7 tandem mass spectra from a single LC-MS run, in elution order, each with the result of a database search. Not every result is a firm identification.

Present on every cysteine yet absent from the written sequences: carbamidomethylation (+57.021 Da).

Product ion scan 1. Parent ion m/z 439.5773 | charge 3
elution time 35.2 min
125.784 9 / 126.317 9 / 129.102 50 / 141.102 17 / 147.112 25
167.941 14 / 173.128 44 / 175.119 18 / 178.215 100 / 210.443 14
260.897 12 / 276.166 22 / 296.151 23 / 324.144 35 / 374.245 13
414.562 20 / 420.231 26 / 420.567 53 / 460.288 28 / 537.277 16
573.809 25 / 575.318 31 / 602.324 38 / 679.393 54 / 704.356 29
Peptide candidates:
1. LK(+114.04)EKEDALTR (prob. 60%)
2. LKEK(+114.04)EDALTR (prob. 35%)
Localization is not certain.
Interpreted peaks (first sequence): 175.12 = y1, 276.17 = y2, 460.29 = y4, 575.32 = y5, 602.32 = y9++, 704.36 = y6

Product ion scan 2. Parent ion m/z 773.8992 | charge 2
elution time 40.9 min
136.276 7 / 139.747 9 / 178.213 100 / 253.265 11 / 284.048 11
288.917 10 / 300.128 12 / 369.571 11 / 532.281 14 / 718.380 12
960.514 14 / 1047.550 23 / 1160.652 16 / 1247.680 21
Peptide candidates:
1. NNASLSK(+114.04)SVGVSNR (prob. 90%)
Interpreted peaks: 300.13 = b3, 532.28 = y5, 718.38 = y7, 960.51 = y8, 1047.55 = y9

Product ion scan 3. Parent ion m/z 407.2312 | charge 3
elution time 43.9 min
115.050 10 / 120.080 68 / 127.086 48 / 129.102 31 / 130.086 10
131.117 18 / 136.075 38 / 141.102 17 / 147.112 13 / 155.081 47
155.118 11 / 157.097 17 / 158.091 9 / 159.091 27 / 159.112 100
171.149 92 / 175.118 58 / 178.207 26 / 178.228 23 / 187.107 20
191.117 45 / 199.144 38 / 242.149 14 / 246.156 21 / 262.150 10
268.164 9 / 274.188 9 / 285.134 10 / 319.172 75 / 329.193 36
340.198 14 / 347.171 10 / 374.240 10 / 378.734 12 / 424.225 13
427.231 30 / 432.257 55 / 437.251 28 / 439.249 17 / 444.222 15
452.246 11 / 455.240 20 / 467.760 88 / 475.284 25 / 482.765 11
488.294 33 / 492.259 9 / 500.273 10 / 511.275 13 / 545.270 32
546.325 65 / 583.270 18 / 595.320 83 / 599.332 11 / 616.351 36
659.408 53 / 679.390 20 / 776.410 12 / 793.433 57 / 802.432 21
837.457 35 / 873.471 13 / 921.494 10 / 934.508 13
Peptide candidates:
1. VVSPK(+114.04)YLGSR (prob. 99%)
Interpreted peaks: 136.08 = immonium Y, 158.09 = y1-NH3, 171.15 = a2, 175.12 = y1, 199.14 = b2, 262.15 = y2, 268.16 = b3-H2O, 319.17 = y3, 427.23 = int. SPK(+114.04), 432.26 = y4, 467.76 = y7++, 511.28 = y8++, 595.32 = y5, 837.46 = y6, 934.51 = y7

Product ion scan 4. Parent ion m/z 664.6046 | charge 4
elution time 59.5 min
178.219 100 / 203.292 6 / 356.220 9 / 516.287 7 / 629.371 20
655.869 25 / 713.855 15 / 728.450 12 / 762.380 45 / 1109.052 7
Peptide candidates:
1. EAEEK(+114.04)EKEGIVKQDSLVINLNR (prob. 20%)
2. EAEEKEK(+114.04)EGIVKQDSLVINLNR (prob. 20%)
3. EAEEKEKEGIVK(+114.04)QDSLVINLNR (prob. 20%)
4. something else (prob. 40%)
Localization is not certain.
Interpreted peaks (first sequence): 516.29 = y4, 629.37 = y5, 728.45 = y6

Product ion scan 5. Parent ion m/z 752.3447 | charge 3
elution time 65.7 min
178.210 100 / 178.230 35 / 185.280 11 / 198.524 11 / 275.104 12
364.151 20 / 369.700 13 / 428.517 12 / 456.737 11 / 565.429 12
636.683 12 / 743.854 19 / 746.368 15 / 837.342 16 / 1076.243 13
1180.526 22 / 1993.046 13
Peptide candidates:
1. (+42.01)-SYAEKPDEITK(+114.04)DEWMEK (prob. 55%)
2. something else (prob. 45%)
Interpreted peaks: 275.10 = b2-H2O, 364.15 = b3, 837.34 = y6, 1180.53 = y8

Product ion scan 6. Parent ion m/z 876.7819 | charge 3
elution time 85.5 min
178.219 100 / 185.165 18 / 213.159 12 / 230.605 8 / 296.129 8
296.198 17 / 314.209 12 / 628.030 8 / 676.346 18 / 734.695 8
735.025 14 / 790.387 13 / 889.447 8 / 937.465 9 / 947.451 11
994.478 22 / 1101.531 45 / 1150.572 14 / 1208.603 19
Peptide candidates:
1. VLTLPLQAHHAMEK(+114.04)MEEFVYK (prob. 55%)
2. something else (prob. 45%)
Interpreted peaks: 185.17 = a2, 213.16 = b2, 296.20 = b3-H2O, 314.21 = b3, 1101.53 = y17++, 1208.60 = y19++

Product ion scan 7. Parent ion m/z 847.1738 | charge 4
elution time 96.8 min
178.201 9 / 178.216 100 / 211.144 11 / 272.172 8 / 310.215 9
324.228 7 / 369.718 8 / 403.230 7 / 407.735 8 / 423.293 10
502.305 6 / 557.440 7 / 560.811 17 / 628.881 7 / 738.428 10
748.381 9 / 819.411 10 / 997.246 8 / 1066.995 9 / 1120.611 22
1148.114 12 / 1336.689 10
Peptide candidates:
1. LPLVVEDFVK(+114.04)DSGACFSASEPDAVHVVLDR (prob. 90%)
Interpreted peaks: 211.14 = b2, 310.22 = int. PLV, 324.23 = b3, 369.72 = y6++, 403.23 = y3, 423.29 = b4, 502.31 = y4, 560.81 = y10++, 738.43 = y6, 1120.61 = y10, 1336.69 = y12

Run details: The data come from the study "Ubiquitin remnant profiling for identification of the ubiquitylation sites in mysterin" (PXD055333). Species: Homo sapiens. Recorded for this sample: strain: HEK293T; material: cells; genotype: mysterin wild type overexpression; extract: K-ε-GG ubiquitin remnant peptide enrichment. Digest: trypsin. Instrument and fragmentation method: Orbitrap Fusion Lumos, HCD.